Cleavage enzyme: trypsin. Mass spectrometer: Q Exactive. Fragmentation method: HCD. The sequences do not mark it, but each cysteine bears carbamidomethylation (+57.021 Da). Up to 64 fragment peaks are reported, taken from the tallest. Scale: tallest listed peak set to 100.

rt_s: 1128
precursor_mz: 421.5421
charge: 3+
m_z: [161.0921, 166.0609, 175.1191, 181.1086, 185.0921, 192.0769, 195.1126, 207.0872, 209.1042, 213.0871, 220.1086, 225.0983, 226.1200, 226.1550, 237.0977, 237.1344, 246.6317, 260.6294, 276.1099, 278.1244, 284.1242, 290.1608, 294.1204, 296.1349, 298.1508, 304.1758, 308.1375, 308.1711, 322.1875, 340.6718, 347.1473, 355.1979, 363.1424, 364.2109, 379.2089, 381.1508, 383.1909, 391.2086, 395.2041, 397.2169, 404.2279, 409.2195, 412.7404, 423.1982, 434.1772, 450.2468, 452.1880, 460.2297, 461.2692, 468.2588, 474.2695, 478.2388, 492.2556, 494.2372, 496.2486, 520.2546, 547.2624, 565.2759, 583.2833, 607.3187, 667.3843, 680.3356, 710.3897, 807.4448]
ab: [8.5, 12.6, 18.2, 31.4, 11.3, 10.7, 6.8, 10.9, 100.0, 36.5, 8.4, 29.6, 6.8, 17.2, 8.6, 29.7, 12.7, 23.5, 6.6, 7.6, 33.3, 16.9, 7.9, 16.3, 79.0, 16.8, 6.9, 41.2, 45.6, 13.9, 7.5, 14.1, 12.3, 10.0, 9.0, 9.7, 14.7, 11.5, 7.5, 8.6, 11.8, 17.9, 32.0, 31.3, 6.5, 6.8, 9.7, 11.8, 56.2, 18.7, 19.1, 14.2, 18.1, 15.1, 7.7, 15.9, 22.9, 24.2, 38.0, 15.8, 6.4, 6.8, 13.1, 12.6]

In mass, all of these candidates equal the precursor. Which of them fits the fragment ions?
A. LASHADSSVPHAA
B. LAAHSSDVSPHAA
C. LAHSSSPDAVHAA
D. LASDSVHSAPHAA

C, LAHSSSPDAVHAA. b and y ions that find a matching peak: 4 for A, 3 for B, 10 for C and 3 for D.

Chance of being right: 99%
Fragment ions: 161.0921 [y2], 298.1508 [y3], 397.2169 [y4], 468.2588 [y5], 322.1875 [b3], 409.2195 [b4], 496.2486 [b5], 583.2833 [b6], 680.3356 [b7], 340.6718 [b7++], 379.2089 [y4-H2O], 304.1758 [b3-H2O], 391.2086 [b4-H2O], 478.2388 [b5-H2O], 565.2759 [b6-H2O], 278.1244 [internal AHS-H2O], 284.1242 [internal PDA], 296.1349 [internal AHS], 308.1711 [internal AVH], 383.1909 [internal PDAV], 423.1982 [internal DAVH], 520.2546 [internal PDAVH]